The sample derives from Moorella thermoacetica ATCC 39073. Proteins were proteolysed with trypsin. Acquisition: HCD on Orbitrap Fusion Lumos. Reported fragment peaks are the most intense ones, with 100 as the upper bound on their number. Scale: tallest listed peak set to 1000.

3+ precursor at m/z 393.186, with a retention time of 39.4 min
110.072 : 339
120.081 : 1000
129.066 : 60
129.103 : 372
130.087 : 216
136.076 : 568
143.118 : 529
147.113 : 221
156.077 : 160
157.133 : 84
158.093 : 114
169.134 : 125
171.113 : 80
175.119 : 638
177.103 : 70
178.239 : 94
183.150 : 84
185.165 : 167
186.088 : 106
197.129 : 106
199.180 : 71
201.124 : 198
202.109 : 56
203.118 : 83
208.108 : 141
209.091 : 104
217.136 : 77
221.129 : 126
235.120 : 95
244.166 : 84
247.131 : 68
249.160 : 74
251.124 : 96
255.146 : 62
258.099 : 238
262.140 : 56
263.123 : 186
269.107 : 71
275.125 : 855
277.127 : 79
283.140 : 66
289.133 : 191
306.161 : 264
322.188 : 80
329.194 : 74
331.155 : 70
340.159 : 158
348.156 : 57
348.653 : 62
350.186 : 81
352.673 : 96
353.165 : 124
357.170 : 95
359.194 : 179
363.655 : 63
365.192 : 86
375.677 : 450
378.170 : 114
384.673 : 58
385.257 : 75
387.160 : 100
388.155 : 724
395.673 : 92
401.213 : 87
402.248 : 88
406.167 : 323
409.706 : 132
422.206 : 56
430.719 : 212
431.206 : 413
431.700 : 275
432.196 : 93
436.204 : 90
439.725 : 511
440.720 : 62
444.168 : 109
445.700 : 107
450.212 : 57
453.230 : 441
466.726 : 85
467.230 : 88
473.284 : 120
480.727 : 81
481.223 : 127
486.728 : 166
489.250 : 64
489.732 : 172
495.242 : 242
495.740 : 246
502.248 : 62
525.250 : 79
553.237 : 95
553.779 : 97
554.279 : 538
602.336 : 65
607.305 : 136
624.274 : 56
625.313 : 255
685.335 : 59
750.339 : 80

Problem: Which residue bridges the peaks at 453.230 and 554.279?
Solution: With a residue mass of 101.048, threonine (T) matches the gap of 101.049.

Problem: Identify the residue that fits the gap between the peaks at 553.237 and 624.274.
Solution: The gap comes to 71.037. The residue that fits is alanine (A), residue mass 71.037.

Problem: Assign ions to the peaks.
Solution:
175.12  y1+ +R
306.16  y2+ +M
453.23  y3+ +F
554.28  y4+ +T
625.31  y5+ +A
275.13  b2+ +HH
406.17  b3+ +M
553.24  b4+ +F
624.27  b5+ +A
158.09  y1-NH3+
289.13  y2-NH3+
436.20  y3-NH3+
607.31  y5-H2O+
388.16  b3-H2O+
247.13  a2+
378.17  a3+
467.23  internal FATF
110.07  immonium H
120.08  immonium F

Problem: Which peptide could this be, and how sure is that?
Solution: HHMFATFMR
Est. probability: 99%
Alternatives: none

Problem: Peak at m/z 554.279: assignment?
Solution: The m/z 554.279 peak is y4+, meaning the last 4 residues (TFMR), charge 1+.

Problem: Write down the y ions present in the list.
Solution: y1, y2, y3, y4 and y5.

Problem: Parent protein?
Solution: CRISPR-associated autoregulator, Cst2 family (Moth_1731, Q2RHQ7), residues 50 to 58.

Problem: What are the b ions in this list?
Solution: b2, b3, b4 and b5.